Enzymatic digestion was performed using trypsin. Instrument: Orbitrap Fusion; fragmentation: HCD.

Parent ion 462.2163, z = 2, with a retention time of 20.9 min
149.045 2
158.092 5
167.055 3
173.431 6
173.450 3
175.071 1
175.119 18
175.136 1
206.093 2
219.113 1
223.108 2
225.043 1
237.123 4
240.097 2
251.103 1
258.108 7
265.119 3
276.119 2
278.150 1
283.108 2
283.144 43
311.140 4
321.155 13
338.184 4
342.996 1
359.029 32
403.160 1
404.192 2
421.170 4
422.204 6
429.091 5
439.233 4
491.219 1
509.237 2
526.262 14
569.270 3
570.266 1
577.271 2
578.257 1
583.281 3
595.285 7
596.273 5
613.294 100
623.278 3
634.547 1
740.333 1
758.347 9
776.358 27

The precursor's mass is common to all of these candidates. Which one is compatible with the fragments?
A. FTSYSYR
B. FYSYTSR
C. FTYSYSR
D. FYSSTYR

Choice D (FYSSTYR). For the b and y ions, the match counts are 3 for A, 5 for B, 2 for C and 7 for D.

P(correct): 0.99
Annotated peaks: 158.092 y1-NH3, 175.071 internal SS, 175.119 y1, 223.108 internal YS-CO, 237.123 internal TY-CO, 251.103 internal YS, 258.108 internal SST-H2O, 265.119 internal TY, 276.119 internal SST, 283.144 a2, 311.140 b2, 321.155 y2-NH3, 338.184 y2, 422.204 y3-NH3, 439.233 y3, 509.237 y4-NH3, 526.262 y4, 595.285 y5-H2O, 596.273 y5-NH3, 613.294 y5, 758.347 y6-H2O, 776.358 y6